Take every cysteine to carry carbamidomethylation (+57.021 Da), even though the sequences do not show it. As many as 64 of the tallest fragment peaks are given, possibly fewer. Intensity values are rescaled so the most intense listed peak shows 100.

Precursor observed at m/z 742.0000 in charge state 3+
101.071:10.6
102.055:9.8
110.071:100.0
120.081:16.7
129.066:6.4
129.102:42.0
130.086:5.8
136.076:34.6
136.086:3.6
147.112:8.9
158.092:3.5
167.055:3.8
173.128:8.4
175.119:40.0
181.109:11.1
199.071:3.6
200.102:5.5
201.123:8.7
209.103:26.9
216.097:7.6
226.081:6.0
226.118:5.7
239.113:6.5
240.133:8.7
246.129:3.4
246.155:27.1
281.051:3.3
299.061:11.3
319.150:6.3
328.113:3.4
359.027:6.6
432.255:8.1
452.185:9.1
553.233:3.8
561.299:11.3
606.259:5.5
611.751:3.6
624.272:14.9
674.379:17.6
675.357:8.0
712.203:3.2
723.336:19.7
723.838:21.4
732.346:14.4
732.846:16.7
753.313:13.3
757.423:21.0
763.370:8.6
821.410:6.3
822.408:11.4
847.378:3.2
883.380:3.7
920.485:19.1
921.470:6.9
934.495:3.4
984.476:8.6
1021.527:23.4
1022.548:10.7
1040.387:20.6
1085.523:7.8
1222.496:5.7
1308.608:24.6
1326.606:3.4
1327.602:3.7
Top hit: HAQDTAEGDDVTYM(+15.99)LEKER [99%]
Formula: C91H142N26O37S | Calculated mass: 2222.9750 Da | Mass error: +1.4 ppm | Share of listed intensity explained: 55% | Backbone bonds with an ion: 13 of 18 | Protein: CTTNBP2 N-terminal-like protein (CTTNBP2NL, Q9P2B4) | Position in protein: 122-140 | Protein's organism: Homo sapiens | Order taken from the database: H1-A2, Q3-D4, G8-D10, K17-E18
Labelled peaks:
101.071:10.6 Imm-Q
102.055:9.8 Imm-E
110.071:100.0 Imm-H
120.081:16.7 ?
129.066:6.4 ?
129.102:42.0 ?
130.086:5.8 ?
136.076:34.6 Imm-Y
136.086:3.6 ?
147.112:8.9 ?
158.092:3.5 y1-NH3
167.055:3.8 ?
173.128:8.4 int(VT-CO)
175.119:40.0 y1
181.109:11.1 a2
199.071:3.6 ?
200.102:5.5 int(AQ)
201.123:8.7 int(VT)
209.103:26.9 b2
216.097:7.6 ?
226.081:6.0 ?
226.118:5.7 ?
239.113:6.5 ?
240.133:8.7 ?
246.129:3.4 ?
246.155:27.1 ?
281.051:3.3 ?
299.061:11.3 ?
319.150:6.3 b3-H2O
328.113:3.4 ?
359.027:6.6 ?
432.255:8.1 y3
452.185:9.1 b4
553.233:3.8 b5
561.299:11.3 y4
606.259:5.5 b6-H2O
611.751:3.6 b12-H2O++
624.272:14.9 b6
674.379:17.6 y5
675.357:8.0 ?
712.203:3.2 ?
723.336:19.7 ?
723.838:21.4 ?
732.346:14.4 ?
732.846:16.7 ?
753.313:13.3 b7
757.423:21.0 ?
763.370:8.6 ?
821.410:6.3 y6
822.408:11.4 ?
847.378:3.2 ?
883.380:3.7 ?
920.485:19.1 y7-CH4SO
921.470:6.9 ?
934.495:3.4 ?
984.476:8.6 y7
1021.527:23.4 y8-CH4SO
1022.548:10.7 ?
1040.387:20.6 b10
1085.523:7.8 y8
1222.496:5.7 b12-H2O
1308.608:24.6 ?
1326.606:3.4 ?
1327.602:3.7 ?

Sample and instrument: The material is from Homo sapiens. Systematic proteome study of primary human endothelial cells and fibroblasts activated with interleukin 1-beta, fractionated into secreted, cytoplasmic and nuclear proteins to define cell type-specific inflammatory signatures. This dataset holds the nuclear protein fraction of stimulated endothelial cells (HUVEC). The sample: strain: HUVEC (primary human umbilical vein endothelial cells); material: endothelial cells; treatment: interleukin 1-beta; extract: nuclear protein fraction; method: label-free DDA, Q Exactive. The proteins underwent trypsin digestion. Note that fragmentation was by HCD.